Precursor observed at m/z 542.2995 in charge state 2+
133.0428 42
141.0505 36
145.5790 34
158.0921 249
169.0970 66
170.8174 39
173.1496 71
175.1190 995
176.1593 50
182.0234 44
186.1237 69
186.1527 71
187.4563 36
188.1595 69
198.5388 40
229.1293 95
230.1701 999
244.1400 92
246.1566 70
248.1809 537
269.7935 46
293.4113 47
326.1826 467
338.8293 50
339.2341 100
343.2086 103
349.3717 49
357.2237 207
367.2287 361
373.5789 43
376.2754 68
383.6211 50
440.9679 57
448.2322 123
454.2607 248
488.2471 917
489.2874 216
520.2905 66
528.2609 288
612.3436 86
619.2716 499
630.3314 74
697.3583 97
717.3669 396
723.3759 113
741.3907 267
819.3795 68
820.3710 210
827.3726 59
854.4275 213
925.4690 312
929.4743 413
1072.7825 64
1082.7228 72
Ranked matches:
  (+229.16)-HSWTPAR, probability 95%
Mods: a TMT 6/10/11-plex tag on the N-terminus | Share of listed intensity explained: 46% | Bond coverage: 5 of 6 | Neutral mass: 1082.584 Da | Residues whose order the peaks leave open: W3-T4
What each peak is:
y1-NH3: 158.0921
y1: 175.1190
y2-NH3: 229.1293
cleaved tag: 230.1701
y2: 246.1566
y3-NH3: 326.1826
a1: 339.2341
y3: 343.2086
b1: 367.2287
b2: 454.2607
a3: 612.3436
y5: 630.3314
y6: 717.3669
b4-H2O: 723.3759
b4: 741.3907

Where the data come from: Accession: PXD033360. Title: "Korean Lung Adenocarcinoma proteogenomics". This sample is of Homo sapiens origin. Experimental condition: material: lung tissue; clinical group: never-smoker lung adenocarcinoma without EGFR or ALK alteration; extract: tryptic peptides, high-pH reversed-phase fraction, global proteome; fraction: 19. For digestion, trypsin was used. The mass spectrometer used was Q Exactive, with HCD as the fragmentation method.